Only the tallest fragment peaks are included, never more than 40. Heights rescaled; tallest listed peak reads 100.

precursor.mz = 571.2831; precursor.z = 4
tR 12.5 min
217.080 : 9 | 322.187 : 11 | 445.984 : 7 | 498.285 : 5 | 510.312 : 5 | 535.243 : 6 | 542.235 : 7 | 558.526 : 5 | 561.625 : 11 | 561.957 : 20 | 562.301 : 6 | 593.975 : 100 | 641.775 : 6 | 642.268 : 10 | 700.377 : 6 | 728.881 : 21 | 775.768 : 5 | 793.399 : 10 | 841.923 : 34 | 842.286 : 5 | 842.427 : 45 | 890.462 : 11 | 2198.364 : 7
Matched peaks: y12^2 at 700.377, y13^2 at 728.881, y14^2 at 793.399, y15^2 at 841.923, y15^3 at 561.625, y16^2 at 890.462, y16^3 at 593.975, b2 at 217.080, y15^3 isotope at 561.957, y15^2 isotope at 842.427
Shortlist:
#1 TDATNPPEGPQDRSSQQKGRL (prob. 90%)
PTMs: none | Theoretical neutral mass: 2281.1047 Da | Observed mass: 2281.103 Da | Termini: one end was not made by the enzyme

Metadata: Peptides were generated by digestion with chymotrypsin. Tandem mass spectra were obtained on Q Exactive by means of HCD fragmentation.